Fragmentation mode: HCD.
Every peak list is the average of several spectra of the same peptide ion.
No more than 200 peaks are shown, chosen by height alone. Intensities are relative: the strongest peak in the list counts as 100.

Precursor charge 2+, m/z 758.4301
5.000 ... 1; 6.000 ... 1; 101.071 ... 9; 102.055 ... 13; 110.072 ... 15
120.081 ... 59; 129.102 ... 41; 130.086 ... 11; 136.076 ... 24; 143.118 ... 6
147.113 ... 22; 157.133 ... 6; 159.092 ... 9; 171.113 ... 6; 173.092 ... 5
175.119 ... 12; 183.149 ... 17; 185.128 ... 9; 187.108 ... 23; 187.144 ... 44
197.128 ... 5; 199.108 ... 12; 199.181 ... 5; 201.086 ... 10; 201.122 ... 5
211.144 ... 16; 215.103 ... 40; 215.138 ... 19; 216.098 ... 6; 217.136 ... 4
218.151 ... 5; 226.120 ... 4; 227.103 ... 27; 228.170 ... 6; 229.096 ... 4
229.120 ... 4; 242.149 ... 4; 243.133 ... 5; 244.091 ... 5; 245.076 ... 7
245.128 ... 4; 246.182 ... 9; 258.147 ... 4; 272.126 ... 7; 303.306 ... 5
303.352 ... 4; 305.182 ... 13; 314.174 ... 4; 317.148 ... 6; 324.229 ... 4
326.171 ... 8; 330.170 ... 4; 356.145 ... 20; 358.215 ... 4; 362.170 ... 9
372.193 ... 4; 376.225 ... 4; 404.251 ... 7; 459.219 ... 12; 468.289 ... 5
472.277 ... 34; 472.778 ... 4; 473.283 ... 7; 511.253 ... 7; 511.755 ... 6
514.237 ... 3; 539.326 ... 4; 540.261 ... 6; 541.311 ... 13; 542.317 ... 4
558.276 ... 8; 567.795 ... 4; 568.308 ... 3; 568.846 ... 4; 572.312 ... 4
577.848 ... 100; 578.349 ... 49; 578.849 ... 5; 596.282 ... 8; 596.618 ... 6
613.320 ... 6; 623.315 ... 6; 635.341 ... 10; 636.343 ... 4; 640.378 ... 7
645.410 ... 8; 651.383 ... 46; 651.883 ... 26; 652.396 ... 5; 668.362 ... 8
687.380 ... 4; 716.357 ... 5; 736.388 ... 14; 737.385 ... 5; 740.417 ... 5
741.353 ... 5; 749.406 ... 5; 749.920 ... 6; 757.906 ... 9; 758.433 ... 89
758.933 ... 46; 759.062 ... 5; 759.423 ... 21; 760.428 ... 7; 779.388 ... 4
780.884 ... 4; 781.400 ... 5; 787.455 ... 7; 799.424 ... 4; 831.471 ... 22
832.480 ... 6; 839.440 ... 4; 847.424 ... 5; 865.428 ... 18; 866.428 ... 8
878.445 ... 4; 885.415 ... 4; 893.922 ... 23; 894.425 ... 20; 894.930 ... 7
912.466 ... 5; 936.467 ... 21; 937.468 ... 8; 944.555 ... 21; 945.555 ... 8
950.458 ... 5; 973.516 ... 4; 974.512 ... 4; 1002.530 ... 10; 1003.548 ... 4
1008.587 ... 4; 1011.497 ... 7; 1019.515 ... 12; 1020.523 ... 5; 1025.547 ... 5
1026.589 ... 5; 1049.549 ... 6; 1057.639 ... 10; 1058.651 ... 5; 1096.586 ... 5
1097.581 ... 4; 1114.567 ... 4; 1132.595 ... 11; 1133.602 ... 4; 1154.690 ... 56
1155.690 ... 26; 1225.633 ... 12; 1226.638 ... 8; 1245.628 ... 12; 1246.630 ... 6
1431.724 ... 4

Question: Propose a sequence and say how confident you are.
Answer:
- DVFPIIADRLTQK (confidence 0.99)

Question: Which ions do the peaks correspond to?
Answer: 101.071 immonium Q, 120.081 immonium F, 129.102 y1-H2O, 130.086 y1-NH3, 147.113 y1, 187.108 a2, 215.103 b2, 258.147 y2-NH3, 324.229 internal-PII, 358.215 y3-H2O, 362.170 b3, 459.219 b4, 472.277 y4-NH3, 473.283 y4-NH3 isotope, 568.846 y10-H2O 2+, 572.312 b5, 577.848 y10 2+, 578.349 y10 2+ isotope, 578.849 y10 2+ 2nd isotope, 645.410 y5, 651.383 y11 2+, 651.883 y11 2+ isotope, 749.920 precursor-NH3 2+, 758.433 precursor 2+, 758.933 precursor 2+ isotope, 759.423 precursor 2+ 2nd isotope, 831.471 y7, 832.480 y7 isotope, 944.555 y8, 945.555 y8 isotope, 1057.639 y9, 1058.651 y9 isotope, 1154.690 y10, 1155.690 y10 isotope

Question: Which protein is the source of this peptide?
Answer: N5-carboxyaminoimidazole ribonucleotide synthase (purK, P09029), residues 72 to 84.

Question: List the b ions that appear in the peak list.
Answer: b2, b3, b4 and b5.